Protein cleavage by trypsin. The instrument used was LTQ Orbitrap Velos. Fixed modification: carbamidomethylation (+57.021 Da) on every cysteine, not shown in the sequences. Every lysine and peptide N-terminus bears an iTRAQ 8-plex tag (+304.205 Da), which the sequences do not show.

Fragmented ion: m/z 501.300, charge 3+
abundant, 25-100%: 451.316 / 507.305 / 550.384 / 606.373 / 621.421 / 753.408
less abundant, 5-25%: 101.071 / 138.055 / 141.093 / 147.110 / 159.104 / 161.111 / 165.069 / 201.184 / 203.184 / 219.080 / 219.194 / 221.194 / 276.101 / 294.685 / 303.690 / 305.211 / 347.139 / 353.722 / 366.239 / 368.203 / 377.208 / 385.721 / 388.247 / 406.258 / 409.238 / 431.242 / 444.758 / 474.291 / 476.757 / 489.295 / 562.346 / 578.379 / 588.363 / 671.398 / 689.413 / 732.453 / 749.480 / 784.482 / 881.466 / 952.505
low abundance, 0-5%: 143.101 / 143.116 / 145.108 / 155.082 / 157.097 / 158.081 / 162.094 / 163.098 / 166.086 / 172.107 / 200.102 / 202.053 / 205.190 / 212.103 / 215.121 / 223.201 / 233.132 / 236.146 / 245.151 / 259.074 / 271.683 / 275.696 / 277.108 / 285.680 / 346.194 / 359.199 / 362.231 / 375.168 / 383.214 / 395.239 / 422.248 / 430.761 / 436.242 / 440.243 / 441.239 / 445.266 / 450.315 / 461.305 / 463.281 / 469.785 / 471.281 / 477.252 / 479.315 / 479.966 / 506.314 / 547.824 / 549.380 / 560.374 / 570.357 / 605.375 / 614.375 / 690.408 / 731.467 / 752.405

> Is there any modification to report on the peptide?
Yes, modified as follows: oxidation on M4.

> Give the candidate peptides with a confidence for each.
1) TTVM(ox)QAVK	99%

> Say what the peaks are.
mz,ion
101.071,imm Q
172.107,int QA-CO
200.102,int QA
275.696,y2++
276.101,int M(ox)Q
305.211,intact tag
347.139,int M(ox)QA
375.168,int VM(ox)Q
406.258,b1+
440.243,y5-NH3++
451.316,y1+
479.315,a2+
479.966,precursor-CH4SO+++
489.295,b2-H2O+
507.305,b2+
550.384,y2+
578.379,a3+
588.363,b3-H2O+
606.373,b3+
621.421,y3+
689.413,b4-CH4SO+
731.467,y4-H2O+
732.453,y4-NH3+
749.480,y4+
753.408,b4+
881.466,b5+
952.505,b6+

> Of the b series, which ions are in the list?
b1, b2, b3, b4, b5 and b6.

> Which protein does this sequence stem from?
Pyrroline-5-carboxylate reductase (PHATRDRAFT_25379, B7FSS9), residues 259 to 266.

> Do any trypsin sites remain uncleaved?
No missed sites.

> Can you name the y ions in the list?
y1, y2, y3 and y4.